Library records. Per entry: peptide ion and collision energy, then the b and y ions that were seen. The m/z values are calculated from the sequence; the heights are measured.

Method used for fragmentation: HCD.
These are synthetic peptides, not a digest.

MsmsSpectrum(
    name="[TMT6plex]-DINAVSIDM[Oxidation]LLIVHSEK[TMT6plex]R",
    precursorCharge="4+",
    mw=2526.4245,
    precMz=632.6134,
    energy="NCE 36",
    peak_mz=[175.119,266.692,345.197,374.729,443.259,458.281,492.793,529.303,532.377,549.335,572.324,605.877,643.361,661.419,662.419,735.937,742.430,748.451,793.450,829.462,849.992,885.510,893.508,942.546,984.579,1057.573,1097.663,1210.747],
    height=[166,19,74,37,111,130,204,19,55,370,574,555,999,37,389,166,370,74,296,314,92,148,204,55,130,74,74,37],
    assignment=["y1","y2++","b1","y4++","y5++","b2","y6++","y11+++","y2","y7++","b3","y8++","b4","y3","y9++","y10++","b5","y4","y11++","b6","y12++","y5","y13++","b7","y6","b8","y7","y8"]
)

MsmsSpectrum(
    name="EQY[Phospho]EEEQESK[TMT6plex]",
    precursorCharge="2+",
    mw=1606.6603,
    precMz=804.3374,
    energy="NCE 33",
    peak_mz=[258.108,376.276,463.308,501.138,592.350,630.181,720.409,759.223,849.452,978.494,1107.537,1350.566],
    height=[160,360,999,70,769,60,659,60,529,370,270,160],
    assignment=["b2","y1","y2","b3","y3","b4","y4","b5","y5","y6","y7","y8"]
)

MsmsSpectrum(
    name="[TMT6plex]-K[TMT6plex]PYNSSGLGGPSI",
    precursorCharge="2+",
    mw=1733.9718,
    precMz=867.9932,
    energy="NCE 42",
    peak_mz=[132.102,219.134,316.187,373.208,430.230,568.329,587.428,596.840,653.382,681.893,684.481,710.403,847.544,961.587,1048.619,1135.651,1192.673,1305.757,1362.778],
    height=[50,350,539,60,20,300,999,569,100,160,20,50,40,80,40,40,90,20,20],
    assignment=["y1","y2","y3","y4","y5","b6++","b1","b7++","b8++","b9++","b2","b10++","b3","b4","b5","b6","b7","b8","b9"]
)

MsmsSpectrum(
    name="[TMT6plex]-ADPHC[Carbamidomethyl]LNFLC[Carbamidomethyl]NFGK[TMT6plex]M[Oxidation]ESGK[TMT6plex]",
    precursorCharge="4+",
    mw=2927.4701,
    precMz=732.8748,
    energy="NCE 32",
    peak_mz=[301.207,325.677,376.276,405.692,416.234,433.297,462.234,513.287,519.255,520.329,577.336,592.790,605.847,649.332,650.346,679.381,729.347,736.403,796.407,806.071,810.377,816.418,838.422,872.960,946.494,1003.516,1060.058,1140.073,1140.560],
    height=[10,50,10,140,999,20,50,30,140,30,10,120,60,40,70,30,20,50,10,30,20,110,150,70,40,40,30,20,30],
    assignment=["b1","b4++","y1","b5++","b2","y2","b6++","b3","b7++","y3","y6++","b8++","y7++","b9++","b4","y8++","b10++","y9++","y5","y16+++","b5","y10++","y17+++","y11++","y12++","y13++","y14++","y15++","b15++"]
)

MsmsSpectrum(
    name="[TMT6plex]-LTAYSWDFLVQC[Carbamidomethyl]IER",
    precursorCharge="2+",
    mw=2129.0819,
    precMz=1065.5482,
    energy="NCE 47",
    peak_mz=[175.119,304.162,343.254,417.246,444.302,515.339,577.276,678.402,705.335,765.434,804.403,917.487,951.514,1064.556,1066.541,1213.609],
    height=[829,130,999,110,869,609,90,380,50,260,50,40,20,190,380,60],
    assignment=["y1","y2","b1","y3","b2","b3","y4","b4","y5","b5","y6","y7","b6","y8","b7","b8"]
)

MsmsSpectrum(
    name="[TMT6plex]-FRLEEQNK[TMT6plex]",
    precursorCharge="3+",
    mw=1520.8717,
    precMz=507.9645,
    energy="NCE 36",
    peak_mz=[267.173,376.276,388.237,452.758,490.319,516.787,573.809,618.377,747.420],
    height=[333,999,333,333,833,166,166,500,333],
    assignment=["b2++","y1","b4++","b5++","y2","b6++","b7++","y3","y4"]
)

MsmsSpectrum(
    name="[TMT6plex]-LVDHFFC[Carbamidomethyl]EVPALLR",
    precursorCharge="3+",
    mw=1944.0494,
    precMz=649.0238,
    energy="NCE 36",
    peak_mz=[175.119,285.192,288.203,343.254,347.708,401.287,421.242,442.323,472.324,494.776,557.350,569.377,574.792,639.313,668.445,688.847,694.409,772.892,797.488,841.477,957.519,988.545,1104.587,1251.655,1277.619],
    height=[150,60,30,80,909,20,380,60,50,130,999,719,130,160,250,60,609,10,260,80,539,40,519,90,20],
    assignment=["y1","y5++","y2","b1","b4++","y3","b5++","b2","y4","b6++","b3","y5","b7++","b8++","y6","b9++","b4","b11++","y7","b5","y8","b6","y9","y10","b8"]
)

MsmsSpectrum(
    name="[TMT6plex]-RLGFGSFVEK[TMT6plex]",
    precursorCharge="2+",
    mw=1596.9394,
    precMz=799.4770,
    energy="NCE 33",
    peak_mz=[376.276,386.271,499.355,505.318,556.377,604.387,611.843,703.445,751.455,760.467,895.509,994.567,1093.636,1099.599,1212.683,1222.678],
    height=[999,300,50,240,40,90,90,30,70,50,100,40,50,120,220,300],
    assignment=["y1","b1","b2","y2","b3","y3","b9++","b4","y4","b5","y6","b7","b8","y8","y9","b9"]
)